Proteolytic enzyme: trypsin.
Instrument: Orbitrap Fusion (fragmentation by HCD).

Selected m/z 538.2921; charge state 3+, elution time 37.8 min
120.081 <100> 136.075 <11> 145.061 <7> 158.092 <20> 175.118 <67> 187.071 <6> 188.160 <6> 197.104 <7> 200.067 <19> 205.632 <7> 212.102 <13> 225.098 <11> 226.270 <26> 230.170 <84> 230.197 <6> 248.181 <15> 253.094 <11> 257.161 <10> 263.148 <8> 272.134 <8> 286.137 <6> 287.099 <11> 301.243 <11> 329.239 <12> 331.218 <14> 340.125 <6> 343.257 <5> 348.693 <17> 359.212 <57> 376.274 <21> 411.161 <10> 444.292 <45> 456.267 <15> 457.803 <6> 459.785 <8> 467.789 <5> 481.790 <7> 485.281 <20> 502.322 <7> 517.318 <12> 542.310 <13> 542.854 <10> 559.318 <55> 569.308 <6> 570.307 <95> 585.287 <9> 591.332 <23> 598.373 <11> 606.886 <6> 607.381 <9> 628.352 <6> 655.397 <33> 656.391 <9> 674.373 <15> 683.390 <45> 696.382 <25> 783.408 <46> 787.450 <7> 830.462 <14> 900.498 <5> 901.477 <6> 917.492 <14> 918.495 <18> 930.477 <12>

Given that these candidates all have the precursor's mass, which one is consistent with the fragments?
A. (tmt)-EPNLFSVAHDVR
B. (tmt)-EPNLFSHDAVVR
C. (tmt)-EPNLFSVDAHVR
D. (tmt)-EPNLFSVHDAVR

The answer is (tmt)-EPNLFSHDAVVR, option B. b and y ions matched to peaks: 11 for A, 14 for B, 11 for C and 11 for D.

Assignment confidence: firm, 99%
Peak identities:
imm(F) 120.081
y1-NH3 158.092
y1 175.118
int(DA) 187.071
int(SH-CO) 197.104
int(PN) 212.102
int(SH) 225.098
whole tag 230.170
int(HD) 253.094
y2-NH3 257.161
int(DAV) 286.137
a1 331.218
int(SHD) 340.125
y6 2+ 348.693
b1 359.212
int(SHDA) 411.161
y4 444.292
b2 456.267
a3 542.310
y5 559.318
b3 570.307
b8 2+ 585.287
a4 655.397
b4 683.390
y6 696.382
y7 783.408
b5 830.462
b6 917.492
y8 930.477